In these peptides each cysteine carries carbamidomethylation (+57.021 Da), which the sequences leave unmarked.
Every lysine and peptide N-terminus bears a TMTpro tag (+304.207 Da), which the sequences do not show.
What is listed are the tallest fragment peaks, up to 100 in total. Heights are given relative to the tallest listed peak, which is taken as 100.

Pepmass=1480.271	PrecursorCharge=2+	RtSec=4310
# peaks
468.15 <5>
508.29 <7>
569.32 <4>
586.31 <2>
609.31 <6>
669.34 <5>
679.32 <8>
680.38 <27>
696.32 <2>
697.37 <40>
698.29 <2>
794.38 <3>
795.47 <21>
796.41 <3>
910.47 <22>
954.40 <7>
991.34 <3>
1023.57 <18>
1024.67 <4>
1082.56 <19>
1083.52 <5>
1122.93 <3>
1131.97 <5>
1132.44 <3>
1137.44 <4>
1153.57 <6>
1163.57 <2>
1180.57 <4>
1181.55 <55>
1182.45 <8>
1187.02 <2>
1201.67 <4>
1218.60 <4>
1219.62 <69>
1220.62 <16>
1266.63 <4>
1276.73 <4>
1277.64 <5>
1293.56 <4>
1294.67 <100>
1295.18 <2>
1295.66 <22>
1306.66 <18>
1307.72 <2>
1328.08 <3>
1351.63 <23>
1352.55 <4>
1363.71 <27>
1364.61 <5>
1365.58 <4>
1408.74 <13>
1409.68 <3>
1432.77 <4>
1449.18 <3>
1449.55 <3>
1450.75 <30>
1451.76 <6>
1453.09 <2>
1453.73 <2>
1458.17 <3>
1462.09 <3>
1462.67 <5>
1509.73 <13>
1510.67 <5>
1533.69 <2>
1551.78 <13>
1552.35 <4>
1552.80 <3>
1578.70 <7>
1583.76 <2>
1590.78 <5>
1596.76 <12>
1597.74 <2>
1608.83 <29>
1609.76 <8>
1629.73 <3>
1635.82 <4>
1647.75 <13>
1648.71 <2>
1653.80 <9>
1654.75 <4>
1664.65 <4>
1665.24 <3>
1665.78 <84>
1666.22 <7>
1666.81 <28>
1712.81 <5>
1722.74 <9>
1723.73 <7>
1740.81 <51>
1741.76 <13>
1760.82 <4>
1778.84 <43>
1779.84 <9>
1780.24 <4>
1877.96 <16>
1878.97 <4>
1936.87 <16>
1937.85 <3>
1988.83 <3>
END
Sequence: YTQPCQVIGGTSGSPVIDDATGK [confident, 99%]
Modified residues: only the fixed ones | Theoretical neutral mass: 2958.5254 Da | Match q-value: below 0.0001 | Source protein: Serine protease (KY5_7358c, A0A291QLI5) | Position in protein: 207-229 | Taxon: Streptomyces formicae
Labelled peaks: 508.29 -> y2, 609.31 -> y3, 680.38 -> y4, 795.47 -> y5, 910.47 -> y6, 1023.57 -> y7, 1219.62 -> y9, 1306.66 -> y10, 1363.71 -> y11, 1450.75 -> y12, 1551.78 -> y13, 1608.83 -> y14, 1665.78 -> y15, 1778.84 -> y16, 1877.96 -> y17, 468.15 -> b1, 569.32 -> b2, 697.37 -> b3, 794.38 -> b4, 954.40 -> b5, 1082.56 -> b6, 1181.55 -> b7, 1294.67 -> b8, 1351.63 -> b9, 1408.74 -> b10, 1509.73 -> b11, 1596.76 -> b12, 1653.80 -> b13, 1740.81 -> b14, 1936.87 -> b16, 1201.67 -> y9-H2O, 1432.77 -> y12-H2O, 1533.69 -> y13-H2O, 1590.78 -> y14-H2O, 1647.75 -> y15-H2O, 1760.82 -> y16-H2O, 679.32 -> b3-H2O, 1163.57 -> b7-H2O, 1276.73 -> b8-H2O, 1277.64 -> b8-NH3, 1578.70 -> b12-H2O, 1635.82 -> b13-H2O, 1722.74 -> b14-H2O, 669.34 -> a3, 1153.57 -> a7, 1266.63 -> a8, 1712.81 -> a14, 698.29 -> b3 isotope, 796.41 -> y5 isotope, 1024.67 -> y7 isotope, 1182.45 -> b7 isotope, 1220.62 -> y9 isotope, 1307.72 -> y10 isotope, 1352.55 -> b9 isotope, 1364.61 -> y11 isotope, 1409.68 -> b10 isotope, 1451.76 -> y12 isotope, 1510.67 -> b11 isotope, 1597.74 -> b12 isotope, 1609.76 -> y14 isotope, 1654.75 -> b13 isotope, 1741.76 -> b14 isotope, 1779.84 -> y16 isotope, 1878.97 -> y17 isotope, 1937.85 -> b16 isotope

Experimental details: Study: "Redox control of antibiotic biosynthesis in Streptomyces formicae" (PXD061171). Derived from Streptomyces formicae. Sample details: material: whole-cell biomass; medium: SFM agar; time: 5 days growth. The sample was digested using trypsin. Mass spectrometer: Orbitrap Eclipse. Fragmentation method: CID. Low-resolution MS/MS; allow 0.5 m/z on fragment masses.